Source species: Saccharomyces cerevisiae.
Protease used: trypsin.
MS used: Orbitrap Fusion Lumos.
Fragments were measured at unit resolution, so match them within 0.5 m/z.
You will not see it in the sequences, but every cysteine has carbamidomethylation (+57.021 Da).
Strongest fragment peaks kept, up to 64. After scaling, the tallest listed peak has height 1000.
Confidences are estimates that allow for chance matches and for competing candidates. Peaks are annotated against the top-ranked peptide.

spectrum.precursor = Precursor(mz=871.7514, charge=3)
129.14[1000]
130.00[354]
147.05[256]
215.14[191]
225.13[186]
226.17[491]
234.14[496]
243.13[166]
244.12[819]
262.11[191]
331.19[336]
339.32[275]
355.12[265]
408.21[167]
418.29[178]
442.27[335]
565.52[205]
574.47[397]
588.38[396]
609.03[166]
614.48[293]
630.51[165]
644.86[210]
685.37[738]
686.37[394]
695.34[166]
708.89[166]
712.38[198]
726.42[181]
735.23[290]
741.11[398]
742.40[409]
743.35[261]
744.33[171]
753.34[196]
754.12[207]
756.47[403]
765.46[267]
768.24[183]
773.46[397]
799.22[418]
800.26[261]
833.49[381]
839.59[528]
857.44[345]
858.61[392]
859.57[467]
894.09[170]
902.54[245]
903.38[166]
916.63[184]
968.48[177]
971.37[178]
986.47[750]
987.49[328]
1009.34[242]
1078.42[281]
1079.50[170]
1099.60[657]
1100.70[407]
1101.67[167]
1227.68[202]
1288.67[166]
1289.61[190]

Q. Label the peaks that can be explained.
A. y1 +K 147.05 | y2 +P 244.12 | y3 +S 331.19 | y5 +QE 588.38 | y6 +P 685.37 | y7 +A 756.47 | y8 +T 857.44 | y9 +E 986.47 | y10 +I 1099.60 | y11 +K 1227.68 | y11²⁺ 614.48 | y15²⁺ 859.57 | b7 712.38 | b8 +S 799.22 | b10 +PI 1009.34 | y1-H2O 129.14 | y2-H2O 226.17 | y9-H2O 968.48 | y14-H3PO4²⁺ 754.12 | y17-H3PO4²⁺ 902.54 | b11-H3PO4 1078.42 | b13-H3PO4 1288.67 | b13-H3PO4²⁺ 644.86 | b14-H3PO4²⁺ 708.89 | b15-H3PO4²⁺ 765.46 | y6 iso1 686.37 | b8 iso1 800.26 | y9 iso1 987.49 | b11-H3PO4 iso1 1079.50 | y10 iso1 1100.70

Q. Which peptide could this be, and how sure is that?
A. GDNNSSHSPIS(+79.97)PLKIETAPQESPK, probability 0.98